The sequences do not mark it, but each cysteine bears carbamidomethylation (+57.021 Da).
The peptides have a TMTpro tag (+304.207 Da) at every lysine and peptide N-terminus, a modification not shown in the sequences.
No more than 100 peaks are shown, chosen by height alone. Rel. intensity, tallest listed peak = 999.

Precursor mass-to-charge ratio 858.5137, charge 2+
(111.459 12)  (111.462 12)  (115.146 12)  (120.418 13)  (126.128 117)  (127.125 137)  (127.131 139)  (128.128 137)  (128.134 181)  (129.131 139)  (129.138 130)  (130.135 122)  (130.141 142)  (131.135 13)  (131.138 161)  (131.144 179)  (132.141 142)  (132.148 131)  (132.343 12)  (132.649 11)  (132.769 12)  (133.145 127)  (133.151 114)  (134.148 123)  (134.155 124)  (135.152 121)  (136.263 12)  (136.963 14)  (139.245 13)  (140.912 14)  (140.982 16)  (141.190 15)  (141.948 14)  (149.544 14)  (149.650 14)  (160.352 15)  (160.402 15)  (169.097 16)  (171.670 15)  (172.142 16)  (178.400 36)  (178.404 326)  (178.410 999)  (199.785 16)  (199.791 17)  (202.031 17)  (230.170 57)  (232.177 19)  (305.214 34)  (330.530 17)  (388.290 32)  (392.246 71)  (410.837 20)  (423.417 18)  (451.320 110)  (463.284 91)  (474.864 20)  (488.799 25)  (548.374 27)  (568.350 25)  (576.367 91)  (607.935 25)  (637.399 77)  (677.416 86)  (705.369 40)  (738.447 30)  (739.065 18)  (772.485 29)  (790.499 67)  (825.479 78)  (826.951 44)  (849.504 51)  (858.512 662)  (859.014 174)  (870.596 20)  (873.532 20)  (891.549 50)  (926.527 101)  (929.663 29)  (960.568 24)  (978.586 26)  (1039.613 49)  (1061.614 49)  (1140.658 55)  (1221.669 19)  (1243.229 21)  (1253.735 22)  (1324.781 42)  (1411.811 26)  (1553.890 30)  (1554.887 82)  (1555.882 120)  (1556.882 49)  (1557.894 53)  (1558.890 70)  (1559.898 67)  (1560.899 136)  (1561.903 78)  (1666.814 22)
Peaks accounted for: y1 451.320 | y2 637.399 | y3 738.447 | y4 825.479 | y5 926.527 | y6 1039.613 | y7 1140.658 | y8 1253.735 | y9 1324.781 | b1 392.246 | b2 463.284 | b3 576.367 | b4 677.416 | b5 790.499 | b6 891.549 | b7 978.586 | b5-H2O 772.485 | b6-H2O 873.532 | b7-H2O 960.568 | b8-H2O 1061.614 | a3 548.374 | parent-H2O^2+ 849.504 | parent^2+ 858.512 | intact tag 305.214 | reporter ion 126.128 | reporter ion 127.125 | reporter ion 127.131 | reporter ion 128.128 | reporter ion 128.134 | reporter ion 129.131 | reporter ion 129.138 | reporter ion 130.135 | reporter ion 130.141 | reporter ion 131.135 | reporter ion 131.138 | reporter ion 131.144 | reporter ion 132.141 | reporter ion 132.148 | reporter ion 133.145 | reporter ion 133.151 | reporter ion 134.148 | reporter ion 134.155 | reporter ion 135.152 | parent^2+ isotope 859.014
Candidate: SAITLTSTWK
How sure: 0.99
Also possible: nothing close
Mods: only the fixed ones; Formula: C66[13C]14H132N14[15N]4O22; Calculated mass: 1715.0115 Da; Error: +0.8 ppm; Explained intensity: 61%; Bond coverage: 9 of 9; Source protein: Transcription elongation regulator 1 (TCERG1, O14776); Location: 969-978; Organism: Homo sapiens

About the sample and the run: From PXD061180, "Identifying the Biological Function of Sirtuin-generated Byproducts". The sample originates from Homo sapiens. The study asks whether O-acetyl-ADP-ribose, a byproduct of sirtuin deacetylation, and related metabolites bind proteins. HCT116 cell lysates were treated with water or each metabolite, heated over a temperature gradient, and the soluble proteome was quantified in one TMTpro multiplex using a proteome integral solubility (PISA) assay. The runs are basic reversed-phase fractions of that single multiplex. Sample conditions: strain: HCT116; material: cell lysate; extract: soluble fraction after 48-58 °C heat gradient; multiplexed treatments: water control, O-acetyl-ADP-ribose, ADP-ribose, nicotinamide, NAD, AMP (1 mM each). Enzyme: trypsin. Recorded with HCD fragmentation (instrument: Orbitrap Fusion Lumos).